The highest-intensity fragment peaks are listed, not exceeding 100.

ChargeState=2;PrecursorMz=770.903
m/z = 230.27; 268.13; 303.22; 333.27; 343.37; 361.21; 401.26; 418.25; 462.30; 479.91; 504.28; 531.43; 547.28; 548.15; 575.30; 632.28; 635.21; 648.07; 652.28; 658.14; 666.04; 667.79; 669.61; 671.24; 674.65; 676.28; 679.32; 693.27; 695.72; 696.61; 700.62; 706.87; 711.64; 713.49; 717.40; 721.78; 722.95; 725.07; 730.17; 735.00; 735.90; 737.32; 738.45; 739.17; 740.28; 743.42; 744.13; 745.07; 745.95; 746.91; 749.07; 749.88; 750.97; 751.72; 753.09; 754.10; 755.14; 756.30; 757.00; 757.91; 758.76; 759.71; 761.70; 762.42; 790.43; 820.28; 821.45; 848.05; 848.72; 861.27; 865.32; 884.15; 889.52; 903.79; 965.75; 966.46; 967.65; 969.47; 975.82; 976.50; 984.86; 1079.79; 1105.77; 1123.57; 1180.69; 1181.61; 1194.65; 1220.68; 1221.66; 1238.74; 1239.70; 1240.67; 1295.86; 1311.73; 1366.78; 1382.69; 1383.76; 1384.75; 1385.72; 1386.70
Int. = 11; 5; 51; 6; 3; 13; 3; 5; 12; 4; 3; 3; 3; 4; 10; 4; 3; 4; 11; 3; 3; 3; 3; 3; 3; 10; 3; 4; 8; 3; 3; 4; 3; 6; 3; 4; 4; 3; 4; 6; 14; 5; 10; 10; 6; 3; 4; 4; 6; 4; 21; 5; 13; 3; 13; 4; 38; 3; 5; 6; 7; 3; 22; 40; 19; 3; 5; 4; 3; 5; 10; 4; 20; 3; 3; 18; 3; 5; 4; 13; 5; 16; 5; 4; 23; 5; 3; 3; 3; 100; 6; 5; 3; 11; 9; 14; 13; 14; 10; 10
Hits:
  [TMT6plex]-MTLTNVSFDGAR: 99%
Mods: a TMT 6/10/11-plex tag on the N-terminus | Molecular formula: C63[13C]4H110N17[15N]O21S | Share of listed intensity explained: 43% | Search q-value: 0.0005 | Precursor neutral mass: 1539.791 Da
Fragment matches:
y3 303.22
a1 333.27
b1 361.21
y4-NH3 401.26
y4 418.25
b2 462.30
b3 575.30
y6 652.28
b4 676.28
p-H2O 2+ 761.70
b5 790.43
y8 865.32
b6 889.52
y9 966.46
y9 isotope 967.65
b7 976.50
b8 1123.57
y11 1180.69
y11 isotope 1181.61
b9-H2O 1220.68
b9-NH3 1221.66
b9 1238.74
b9 isotope 1239.70
b11 1366.78

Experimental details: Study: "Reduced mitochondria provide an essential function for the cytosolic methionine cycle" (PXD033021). Species: Paratrimastix pyriformis. Recorded for this sample: material: cells; tmt channels: differential centrifugation subcellular fractions (LOPIT). Proteolysis: trypsin. The instrument in this experiment was Orbitrap Fusion; ions were fragmented by CID. Fragments were measured at unit resolution, so match them within 0.5 m/z.